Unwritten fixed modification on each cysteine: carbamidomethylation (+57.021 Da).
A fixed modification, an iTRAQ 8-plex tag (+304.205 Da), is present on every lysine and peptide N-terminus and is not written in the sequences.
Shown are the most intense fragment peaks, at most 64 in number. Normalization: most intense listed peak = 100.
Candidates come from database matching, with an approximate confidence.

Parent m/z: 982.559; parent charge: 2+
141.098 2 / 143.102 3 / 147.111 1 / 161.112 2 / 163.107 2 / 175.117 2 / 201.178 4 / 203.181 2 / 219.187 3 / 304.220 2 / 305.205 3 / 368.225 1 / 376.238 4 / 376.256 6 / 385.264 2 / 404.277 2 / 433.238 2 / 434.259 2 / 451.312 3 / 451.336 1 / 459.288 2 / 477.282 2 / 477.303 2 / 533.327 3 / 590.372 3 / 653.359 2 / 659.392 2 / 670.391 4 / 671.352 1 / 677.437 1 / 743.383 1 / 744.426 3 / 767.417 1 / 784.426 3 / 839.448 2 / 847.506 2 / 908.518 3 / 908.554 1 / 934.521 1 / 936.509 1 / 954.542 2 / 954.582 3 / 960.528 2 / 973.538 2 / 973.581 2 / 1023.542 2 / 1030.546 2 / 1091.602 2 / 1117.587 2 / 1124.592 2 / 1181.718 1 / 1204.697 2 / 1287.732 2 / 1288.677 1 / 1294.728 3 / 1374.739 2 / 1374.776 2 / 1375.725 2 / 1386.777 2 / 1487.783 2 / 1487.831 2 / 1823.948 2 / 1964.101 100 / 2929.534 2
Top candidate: ATLSGISFVNPSTPIR
ID confidence: 0.90
Lower-ranked matches: none close
Formula: C81[13C]7H146N23[15N]O26; Theoretical neutral mass: 1963.1045 Da; Precursor neutral mass: 1963.103 Da; Residues the ladder does not order: S4-I6, S7-V9, P11-I15
Matched peaks:
141.098 2 none / 143.102 3 none / 147.111 1 none / 161.112 2 none / 163.107 2 none / 175.117 2 y1 / 201.178 4 none / 203.181 2 none / 219.187 3 none / 304.220 2 none / 305.205 3 none / 368.225 1 y3-NH3 / 376.238 4 none / 376.256 6 b1 / 385.264 2 none / 404.277 2 none / 433.238 2 none / 434.259 2 none / 451.312 3 none / 451.336 1 none / 459.288 2 b2-H2O / 477.282 2 none / 477.303 2 b2 / 533.327 3 none / 590.372 3 b3 / 653.359 2 y6-NH3 / 659.392 2 b4-H2O / 670.391 4 y6 / 671.352 1 none / 677.437 1 none / 743.383 1 none / 744.426 3 y14^2 / 767.417 1 y7-NH3 / 784.426 3 y7 / 839.448 2 none / 847.506 2 b6 / 908.518 3 none / 908.554 1 none / 934.521 1 none / 936.509 1 none / 954.542 2 none / 954.582 3 none / 960.528 2 none / 973.538 2 precursor-H2O^2 / 973.581 2 none / 1023.542 2 none / 1030.546 2 none / 1091.602 2 none / 1117.587 2 y10 / 1124.592 2 none / 1181.718 1 none / 1204.697 2 none / 1287.732 2 none / 1288.677 1 none / 1294.728 3 b10 / 1374.739 2 y13 / 1374.776 2 none / 1375.725 2 none / 1386.777 2 none / 1487.783 2 none / 1487.831 2 y14 / 1823.948 2 none / 1964.101 100 precursor / 2929.534 2 none

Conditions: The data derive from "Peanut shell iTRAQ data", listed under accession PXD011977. The sample originates from Arachis hypogaea. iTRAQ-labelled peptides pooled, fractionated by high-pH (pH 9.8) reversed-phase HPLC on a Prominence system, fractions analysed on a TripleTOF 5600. Experimental condition: run type: fraction series; material: shell; extract: high-pH reversed-phase peptide fraction; itraq channels: mixed treatment conditions. Proteins were proteolysed with trypsin. The instrument in this experiment was TripleTOF 5600.